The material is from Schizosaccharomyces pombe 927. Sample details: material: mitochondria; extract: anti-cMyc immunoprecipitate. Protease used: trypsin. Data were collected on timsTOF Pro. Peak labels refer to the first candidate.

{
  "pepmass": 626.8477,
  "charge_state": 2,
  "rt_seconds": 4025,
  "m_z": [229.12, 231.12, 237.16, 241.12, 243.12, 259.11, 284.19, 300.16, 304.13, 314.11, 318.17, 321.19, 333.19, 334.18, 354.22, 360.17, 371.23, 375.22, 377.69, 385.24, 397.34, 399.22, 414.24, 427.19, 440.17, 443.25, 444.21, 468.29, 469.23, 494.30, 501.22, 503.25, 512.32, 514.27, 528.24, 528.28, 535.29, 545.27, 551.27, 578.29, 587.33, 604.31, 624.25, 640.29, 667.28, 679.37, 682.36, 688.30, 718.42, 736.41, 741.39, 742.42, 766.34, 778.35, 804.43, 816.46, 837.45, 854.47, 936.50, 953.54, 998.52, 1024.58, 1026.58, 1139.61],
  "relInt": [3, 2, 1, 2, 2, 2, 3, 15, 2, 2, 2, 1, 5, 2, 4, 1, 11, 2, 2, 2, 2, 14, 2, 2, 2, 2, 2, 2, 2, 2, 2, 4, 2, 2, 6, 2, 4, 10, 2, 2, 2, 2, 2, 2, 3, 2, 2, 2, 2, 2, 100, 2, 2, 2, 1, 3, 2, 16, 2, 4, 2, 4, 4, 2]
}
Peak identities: 333.19 is y3, 545.27 is y5, 741.39 is y7, 854.47 is y8, 953.54 is y9, 1024.58 is y10, 1139.61 is y11, 229.12 is b2, 300.16 is b3, 399.22 is b4, 528.24 is y5-17, 837.45 is y8-17, 494.30 is b5-18, 371.23 is a4
Likeliest peptide: IDAVIPVPDSAR
P(correct): 99%
PTMs: none
Formula: C55H93N15O18
Calculated monoisotopic mass: 1251.6823 Da
Precursor error: -1.2 ppm
Explained intensity: 65%
Protein match: Amidophosphoribosyltransferase (ade4, P41390)
Position in protein: 312-323
Taxon: Schizosaccharomyces pombe
Neutral mass: 1251.681 Da